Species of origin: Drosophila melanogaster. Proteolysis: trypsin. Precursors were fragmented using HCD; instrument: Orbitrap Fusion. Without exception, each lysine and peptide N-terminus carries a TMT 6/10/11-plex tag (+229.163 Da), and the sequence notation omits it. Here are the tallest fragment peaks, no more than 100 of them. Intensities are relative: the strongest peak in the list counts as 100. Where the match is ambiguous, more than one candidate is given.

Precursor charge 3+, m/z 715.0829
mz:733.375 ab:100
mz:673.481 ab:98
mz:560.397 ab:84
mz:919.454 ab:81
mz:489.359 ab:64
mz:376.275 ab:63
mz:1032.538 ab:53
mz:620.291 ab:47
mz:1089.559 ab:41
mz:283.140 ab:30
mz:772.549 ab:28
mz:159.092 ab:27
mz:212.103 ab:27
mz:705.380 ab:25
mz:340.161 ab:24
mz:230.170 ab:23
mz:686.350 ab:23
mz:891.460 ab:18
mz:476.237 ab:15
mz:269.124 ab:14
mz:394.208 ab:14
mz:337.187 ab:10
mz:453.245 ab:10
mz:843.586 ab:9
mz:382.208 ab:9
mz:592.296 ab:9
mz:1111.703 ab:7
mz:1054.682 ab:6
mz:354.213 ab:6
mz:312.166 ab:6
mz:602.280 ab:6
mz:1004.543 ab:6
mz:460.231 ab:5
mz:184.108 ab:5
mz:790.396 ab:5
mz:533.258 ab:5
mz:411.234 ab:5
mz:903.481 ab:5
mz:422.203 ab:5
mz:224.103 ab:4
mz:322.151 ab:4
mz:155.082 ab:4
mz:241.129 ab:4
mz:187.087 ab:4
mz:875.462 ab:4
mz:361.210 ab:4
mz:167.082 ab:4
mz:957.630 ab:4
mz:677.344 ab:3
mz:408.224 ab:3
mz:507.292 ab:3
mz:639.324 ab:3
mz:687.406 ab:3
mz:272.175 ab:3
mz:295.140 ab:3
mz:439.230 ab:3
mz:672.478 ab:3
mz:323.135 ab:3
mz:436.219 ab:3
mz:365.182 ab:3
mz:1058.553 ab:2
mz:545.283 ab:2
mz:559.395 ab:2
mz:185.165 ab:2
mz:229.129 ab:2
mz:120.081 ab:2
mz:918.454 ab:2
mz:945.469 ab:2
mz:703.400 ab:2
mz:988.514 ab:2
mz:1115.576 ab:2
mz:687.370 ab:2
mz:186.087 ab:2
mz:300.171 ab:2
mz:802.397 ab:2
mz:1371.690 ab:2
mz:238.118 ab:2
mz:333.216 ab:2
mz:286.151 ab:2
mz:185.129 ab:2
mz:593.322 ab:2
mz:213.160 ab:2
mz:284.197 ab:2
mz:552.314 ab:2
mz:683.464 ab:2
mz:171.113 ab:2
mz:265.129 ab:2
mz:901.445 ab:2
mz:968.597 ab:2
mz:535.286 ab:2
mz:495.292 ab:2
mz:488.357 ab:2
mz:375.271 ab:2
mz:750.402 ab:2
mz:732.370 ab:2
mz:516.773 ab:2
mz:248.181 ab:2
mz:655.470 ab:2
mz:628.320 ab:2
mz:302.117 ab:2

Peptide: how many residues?
16 residues long.

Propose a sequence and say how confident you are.
MDGSIWLGPNAVLALK [99%]

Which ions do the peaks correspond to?
internal GP 155.082; Imm-W 159.092; internal LG 171.113; internal PN-CO 184.108; internal LA 185.129; internal VL-CO 185.165; internal NA 186.087; internal PN 212.103; internal VL 213.160; tag ion 230.170; internal GPN 269.124; internal IW-CO 272.175; internal PNA 283.140; internal AVL 284.197; internal IW 300.171; a1 333.216; internal GPNA 340.161; b1 361.210; y1 376.275; internal LGPN 382.208; b2 476.237; y2 489.359; internal PNAVL 495.292; b3 533.258; y3 560.397; a4 592.296; b4-H2O 602.280; b4 620.291; y4-H2O 655.470; y4 673.481; a5 705.380; b5 733.375; y5 772.549; y6 843.586; a6 891.460; b6-H2O 901.445; b6 919.454; y7 957.630; a7 1004.543; b7 1032.538; y8 1054.682; b8 1089.559; y9 1111.703; b11 1371.690

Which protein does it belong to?
L-2-hydroxyglutarate dehydrogenase, mitochondrial (L2HGDH, Q9VJ28), residues 307 to 322.

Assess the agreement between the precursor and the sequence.
The computed m/z is 715.0832; the error is therefore -0.4 ppm.

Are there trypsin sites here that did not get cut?
None present.

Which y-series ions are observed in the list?
y1, y2, y3, y4, y5, y6, y7, y8 and y9.